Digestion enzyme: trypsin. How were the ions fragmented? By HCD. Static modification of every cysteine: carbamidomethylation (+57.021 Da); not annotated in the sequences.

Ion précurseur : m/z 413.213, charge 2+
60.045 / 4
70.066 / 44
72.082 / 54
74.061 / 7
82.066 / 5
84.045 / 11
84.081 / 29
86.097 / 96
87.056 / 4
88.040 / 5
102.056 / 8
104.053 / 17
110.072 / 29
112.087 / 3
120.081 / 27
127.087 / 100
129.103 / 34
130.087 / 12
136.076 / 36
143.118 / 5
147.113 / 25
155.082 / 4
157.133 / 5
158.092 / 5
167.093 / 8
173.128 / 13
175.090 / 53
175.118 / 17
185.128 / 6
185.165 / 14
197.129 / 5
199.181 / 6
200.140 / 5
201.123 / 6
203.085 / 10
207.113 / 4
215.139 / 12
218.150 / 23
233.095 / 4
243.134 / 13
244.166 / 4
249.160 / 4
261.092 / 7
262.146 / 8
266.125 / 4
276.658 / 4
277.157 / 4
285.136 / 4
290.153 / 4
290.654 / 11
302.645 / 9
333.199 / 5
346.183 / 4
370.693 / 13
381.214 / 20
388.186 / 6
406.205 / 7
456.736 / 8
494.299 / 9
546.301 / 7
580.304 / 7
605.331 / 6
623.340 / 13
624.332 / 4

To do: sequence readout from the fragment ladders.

The precursor at m/z 413.213, charge 2+, has a neutral mass of 824.411 Da.

y ladder from the C-terminus, baseline water + proton = 19.018:
y1 147.113: +128.095 = K
y2 218.150: +71.037 = A
y3 381.214: +163.064 = Y
y4 494.299: +113.085 = L/I
y5 623.340: +129.041 = E
Subtracting the last y ion from MH+: 202.08 = tentatively A + M, or D + S, or T + T, order unknown

Sequence with mass gaps: [gap 202.08]ELYAK. L = Leu or Ile.

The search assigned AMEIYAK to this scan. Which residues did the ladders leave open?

AM weighs 202.078, for the gap of 202.08.
The peptide's calculated mass is 824.410 Da.

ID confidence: 99%
Peak assignments: 147.113: y1, 218.150: y2, 381.214: y3, 494.299: y4, 623.340: y5, 203.085: b2, 129.103: y1-H2O, 130.087: y1-NH3, 200.140: y2-H2O, 201.123: y2-NH3, 605.331: y5-H2O, 175.090: a2, 84.045: immonium E-H2O, 84.081: immonium K-NH3, 86.097: immonium L/I, 102.056: immonium E, 104.053: immonium M, 136.076: immonium Y